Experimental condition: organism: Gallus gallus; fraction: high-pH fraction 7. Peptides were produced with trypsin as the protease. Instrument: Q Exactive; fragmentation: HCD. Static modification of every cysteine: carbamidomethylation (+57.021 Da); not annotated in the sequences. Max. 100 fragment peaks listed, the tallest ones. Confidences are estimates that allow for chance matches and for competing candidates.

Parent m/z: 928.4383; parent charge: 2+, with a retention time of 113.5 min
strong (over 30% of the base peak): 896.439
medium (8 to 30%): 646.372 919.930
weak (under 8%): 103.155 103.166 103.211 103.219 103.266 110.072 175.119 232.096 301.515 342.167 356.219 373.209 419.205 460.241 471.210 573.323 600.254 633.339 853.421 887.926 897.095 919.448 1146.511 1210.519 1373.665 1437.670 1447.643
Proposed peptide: RFDEIM[+15.9949]EASDGIMVAR
How sure: highly likely
Close rivals: none
Modified residues: oxidation on M6 | Theoretical neutral mass: 1854.8604 Da | Intensity explained: 68% | Bond coverage: 4 of 15 | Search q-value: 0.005 | Measured neutral mass: 1854.862 Da | Residues the ladder does not order: R1-D3, E4-E7, A8-D10, G11-A15
Fragment annotation: 175.119 is y1, 646.372 is y6, 460.241 is y9²⁺, 1437.670 is y13, 419.205 is b3, 1146.511 is b10-CH4SO, 896.439 is parent-CH4SO²⁺, 919.930 is parent-NH3²⁺